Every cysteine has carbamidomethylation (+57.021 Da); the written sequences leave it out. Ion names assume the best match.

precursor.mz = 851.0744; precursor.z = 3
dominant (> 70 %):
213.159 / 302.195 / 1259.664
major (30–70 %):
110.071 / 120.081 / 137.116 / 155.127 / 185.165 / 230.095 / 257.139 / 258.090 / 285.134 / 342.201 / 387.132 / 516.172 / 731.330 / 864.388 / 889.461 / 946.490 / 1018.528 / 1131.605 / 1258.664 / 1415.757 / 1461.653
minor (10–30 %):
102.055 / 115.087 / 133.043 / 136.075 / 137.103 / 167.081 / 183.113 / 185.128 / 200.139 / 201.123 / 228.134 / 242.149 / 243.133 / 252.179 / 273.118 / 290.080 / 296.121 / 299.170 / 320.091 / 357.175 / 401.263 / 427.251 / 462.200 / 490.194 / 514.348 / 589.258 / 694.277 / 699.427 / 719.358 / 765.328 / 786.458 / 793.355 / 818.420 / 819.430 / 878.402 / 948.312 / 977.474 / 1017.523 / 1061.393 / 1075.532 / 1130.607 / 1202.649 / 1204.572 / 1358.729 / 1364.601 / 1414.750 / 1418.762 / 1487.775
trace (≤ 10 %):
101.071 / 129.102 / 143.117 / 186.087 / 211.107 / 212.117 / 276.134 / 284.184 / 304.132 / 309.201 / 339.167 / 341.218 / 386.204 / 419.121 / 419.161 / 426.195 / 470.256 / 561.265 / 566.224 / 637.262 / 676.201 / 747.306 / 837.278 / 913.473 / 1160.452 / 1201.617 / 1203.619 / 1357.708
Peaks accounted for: 101.071 [Q immonium], 102.055 [E immonium], 120.081 [F immonium], 133.043 [C(cam) immonium], 137.116 [y1-H2O], 143.117 [a2], 155.127 [y1], 242.149 [int(GAL)], 273.118 [int(SGQ)], 276.134 [int(FGA)], 284.184 [y2-H2O], 299.170 [int(GQL)], 302.195 [y2], 304.132 [int(GM(+15.99)V)], 320.091 [int(DGM(+15.99))], 341.218 [int(QLV)], 386.204 [int(SGQL)], 387.132 [int(PCE)], 401.263 [y3], 419.121 [int(CEE)], 419.161 [int(DGM(+15.99)V)], 426.195 [b5-CH4SO], 462.200 [a5], 490.194 [b5], 514.348 [y4], 516.172 [int(PCEE)], 561.265 [a6], 589.258 [b6], 676.201 [int(PCEEC)], 699.427 [y6], 731.330 [y12++], 786.458 [y7], 793.355 [b8], 864.388 [b9], 913.473 [b10-CH4SO], 946.490 [y8], 977.474 [b10], 1075.532 [y9], 1204.572 [y10], 1364.601 [y11], 1461.653 [y12]
Proposed sequence: VADGM(+15.99)VFGALLPCEECSGQLVFK(+8.01)
Est. probability: 0.99
Alternatives: n/a
Modified residues: oxidation on M5 and a heavy SILAC label on K23
Chemical formula: C105[13C]6H175N25[15N]2O35S3
Calculated mass: 2550.2048 Da
Precursor mass error: -1.3 ppm
Bonds covered: 16 of 22
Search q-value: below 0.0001
Taxon: Homo sapiens

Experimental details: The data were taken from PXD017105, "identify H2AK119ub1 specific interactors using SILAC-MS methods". Organism(s): Homo sapiens. SILAC-labelled 293T nuclear extract; pull-down with biotinylated H2A or H2AK119ub1 mononucleosomes on streptavidin beads; light and heavy eluates combined, in-gel digested; nano-LC-MS/MS on Easy nLC 1000 with Q Exactive. Conditions of this sample: strain: HEK293T; material: nuclear extract pull-down; extract: mononucleosome pull-down, in-gel digest; bait: H2AK119ub1 mononucleosome and unmodified H2A mononucleosome mixed. Proteins were subjected to digestion with trypsin. Acquisition: HCD on Q Exactive.